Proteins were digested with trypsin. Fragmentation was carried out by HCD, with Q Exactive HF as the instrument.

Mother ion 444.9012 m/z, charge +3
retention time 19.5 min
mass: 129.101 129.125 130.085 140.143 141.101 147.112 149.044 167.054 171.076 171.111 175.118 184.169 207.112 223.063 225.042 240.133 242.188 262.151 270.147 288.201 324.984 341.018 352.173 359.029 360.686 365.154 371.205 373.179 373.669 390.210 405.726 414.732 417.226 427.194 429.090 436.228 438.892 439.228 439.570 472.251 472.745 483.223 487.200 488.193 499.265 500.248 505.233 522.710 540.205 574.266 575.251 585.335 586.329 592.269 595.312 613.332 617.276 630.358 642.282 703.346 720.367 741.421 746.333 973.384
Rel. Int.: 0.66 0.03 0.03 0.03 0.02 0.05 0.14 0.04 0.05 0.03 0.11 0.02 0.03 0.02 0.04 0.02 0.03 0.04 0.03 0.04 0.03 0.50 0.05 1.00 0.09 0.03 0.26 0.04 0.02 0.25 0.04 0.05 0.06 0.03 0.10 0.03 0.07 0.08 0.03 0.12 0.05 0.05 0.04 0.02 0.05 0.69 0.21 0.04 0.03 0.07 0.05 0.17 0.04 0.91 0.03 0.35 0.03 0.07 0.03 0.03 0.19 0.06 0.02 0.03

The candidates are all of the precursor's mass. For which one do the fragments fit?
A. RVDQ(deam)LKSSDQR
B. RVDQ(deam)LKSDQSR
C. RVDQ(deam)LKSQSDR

Option B, RVDQ(deam)LKSDQSR.

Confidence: 0.99
Annotated peaks:
175.118,y1+
262.151,y2+
390.210,y3+
505.233,y4+
592.269,y5+
720.367,y6+
360.686,y6++
417.226,y7++
371.205,b3+
500.248,b4+
613.332,b5+
741.421,b6+
414.732,b7++
472.251,b8++
373.179,y3-NH3+
574.266,y5-H2O+
703.346,y6-NH3+
352.173,y6-NH3++
472.745,y8-H2O++
483.223,b4-NH3+
595.312,b5-H2O+
405.726,b7-H2O++
585.335,a5+
438.892,prec-H2O+++
439.228,prec-NH3+++
242.188,internal-LK